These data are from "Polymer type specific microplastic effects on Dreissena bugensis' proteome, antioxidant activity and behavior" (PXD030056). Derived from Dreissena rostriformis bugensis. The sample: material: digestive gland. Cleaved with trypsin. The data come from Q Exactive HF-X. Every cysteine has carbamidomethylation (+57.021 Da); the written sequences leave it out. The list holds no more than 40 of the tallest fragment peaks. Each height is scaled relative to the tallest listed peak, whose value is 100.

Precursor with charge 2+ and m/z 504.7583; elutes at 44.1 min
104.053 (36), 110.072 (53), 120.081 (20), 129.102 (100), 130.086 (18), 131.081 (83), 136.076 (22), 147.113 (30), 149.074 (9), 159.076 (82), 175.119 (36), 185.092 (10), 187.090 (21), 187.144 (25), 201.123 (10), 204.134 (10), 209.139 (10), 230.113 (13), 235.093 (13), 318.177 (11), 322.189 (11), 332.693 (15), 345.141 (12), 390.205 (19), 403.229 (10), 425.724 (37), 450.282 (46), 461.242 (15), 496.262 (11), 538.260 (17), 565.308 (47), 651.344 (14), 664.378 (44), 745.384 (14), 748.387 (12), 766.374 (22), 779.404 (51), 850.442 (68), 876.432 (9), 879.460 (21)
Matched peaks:
175.119,y1
322.189,y2
450.282,y3
565.308,y4
664.378,y5
332.693,y5^2
779.404,y6
390.205,y6^2
850.442,y7
425.724,y7^2
461.242,y8^2
159.076,b2
230.113,b3
345.141,b4
131.081,a2
120.081,imm F
Sequence: SAADVDKFR (confidence 0.99)
Molecular formula: C43H69N13O15 | Calculated monoisotopic mass: 1007.5036 Da | Matched intensity: 54% | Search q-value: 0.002 | From protein: Phosphoglycerate kinase (DPMN_103136, A0A9D4H9A4) | Observed mass: 1007.502 Da | Peptide ends: one end was not made by the enzyme